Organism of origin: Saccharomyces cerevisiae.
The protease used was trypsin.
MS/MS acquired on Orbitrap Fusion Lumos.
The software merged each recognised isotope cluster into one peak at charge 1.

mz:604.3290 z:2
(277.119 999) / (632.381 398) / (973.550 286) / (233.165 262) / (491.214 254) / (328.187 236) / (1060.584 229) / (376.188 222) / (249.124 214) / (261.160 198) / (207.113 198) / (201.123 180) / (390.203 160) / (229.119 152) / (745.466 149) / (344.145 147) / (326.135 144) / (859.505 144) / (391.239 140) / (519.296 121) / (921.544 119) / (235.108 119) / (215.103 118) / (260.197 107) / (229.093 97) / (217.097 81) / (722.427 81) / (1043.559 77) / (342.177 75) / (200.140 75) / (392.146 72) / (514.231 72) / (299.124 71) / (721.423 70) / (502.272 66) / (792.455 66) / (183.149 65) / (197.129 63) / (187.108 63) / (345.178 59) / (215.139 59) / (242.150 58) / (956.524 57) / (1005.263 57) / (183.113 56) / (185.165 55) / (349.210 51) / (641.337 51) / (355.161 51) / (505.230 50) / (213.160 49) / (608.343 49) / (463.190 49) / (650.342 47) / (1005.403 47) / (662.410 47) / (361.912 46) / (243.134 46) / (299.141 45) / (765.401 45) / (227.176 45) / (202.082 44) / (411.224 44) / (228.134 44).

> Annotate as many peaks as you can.
- 260.197: y2
- 391.239: y3
- 519.296: y4
- 632.381: y5
- 745.466: y6
- 859.505: y7
- 973.550: y8
- 1060.584: y9
- 235.108: b2
- 463.190: b4
- 502.272: y4-NH3
- 956.524: y8-NH3
- 1043.559: y9-NH3
- 217.097: b2-H2O
- 207.113: a2
- 342.177: internal NNI

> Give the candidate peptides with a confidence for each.
* FSNNILQMLK: 99%

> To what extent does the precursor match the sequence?
The m/z calculates to 604.3288, so the error is +0.3 ppm.

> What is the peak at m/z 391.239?
Identity of m/z 391.239: y3 - the last 3 residues (MLK), charge 1+.